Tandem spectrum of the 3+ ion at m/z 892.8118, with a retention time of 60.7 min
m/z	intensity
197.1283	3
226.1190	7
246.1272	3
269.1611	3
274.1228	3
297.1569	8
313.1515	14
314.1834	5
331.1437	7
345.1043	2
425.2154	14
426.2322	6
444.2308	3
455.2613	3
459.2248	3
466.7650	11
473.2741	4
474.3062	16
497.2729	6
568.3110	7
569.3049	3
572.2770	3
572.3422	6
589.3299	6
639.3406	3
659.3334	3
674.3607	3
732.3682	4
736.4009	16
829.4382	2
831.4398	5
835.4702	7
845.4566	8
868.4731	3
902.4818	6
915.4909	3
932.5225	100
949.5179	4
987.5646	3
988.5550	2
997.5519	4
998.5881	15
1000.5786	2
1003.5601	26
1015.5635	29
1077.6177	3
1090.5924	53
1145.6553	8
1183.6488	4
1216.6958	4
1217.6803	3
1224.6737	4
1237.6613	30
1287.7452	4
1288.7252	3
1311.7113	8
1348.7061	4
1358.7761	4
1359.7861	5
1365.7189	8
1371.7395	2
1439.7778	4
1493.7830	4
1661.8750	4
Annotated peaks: 197.13 (int PV), 226.12 (int PAG), 246.13 (int C[+57.0215]I-CO), 274.12 (int C[+57.0215]I), 297.16 (int PAGA), 331.14 (int C[+57.0215]IG), 425.22 (int PAGAQ), 444.23 (int C[+57.0215]IGL), 455.26 (b5-H2O), 459.22 (int PVFD), 466.77 (y8^2), 473.27 (b5), 474.31 (y4), 572.34 (b6), 589.33 (y5), 674.36 (y12-H2O^2), 732.37 (b7), 736.40 (y6), 831.44 (y16^2), 835.47 (y7), 845.46 (b8), 902.48 (b9), 915.49 (y8-NH3), 932.52 (y8), 987.56 (a10), 997.55 (b10-H2O), 1003.56 (y9), 1015.56 (b10), 1090.59 (y10), 1183.65 (b12), 1237.66 (y11), 1311.71 (b14), 1365.72 (y12), 1439.78 (b15), 1493.78 (y14), 1661.88 (y16)
Suggested sequence: SKGTVVC[+57.0215]IGLPAGAQFSAPVFDTVVR (99%)
Mods: carbamidomethylation on C7; Elemental formula: C120H194N32O35S; Calculated mass: 2675.4105 Da; Error: +1.1 ppm; Intensity explained: 77%; Bond coverage: 16 of 25; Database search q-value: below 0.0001; From protein: alcohol dehydrogenase (FUG_LOCUS474722, A0A2H3HJW1); Position in protein: 267-292; Observed mass: 2675.414 Da; Order taken from the database: S1-V5, P11-A12, G13-A14, T23-R26

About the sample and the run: The material is from Fusarium graminearum. The sample: extract: stress granule-enriched fraction. Digestion of the proteins employed trypsin. Instrument of acquisition: Q Exactive.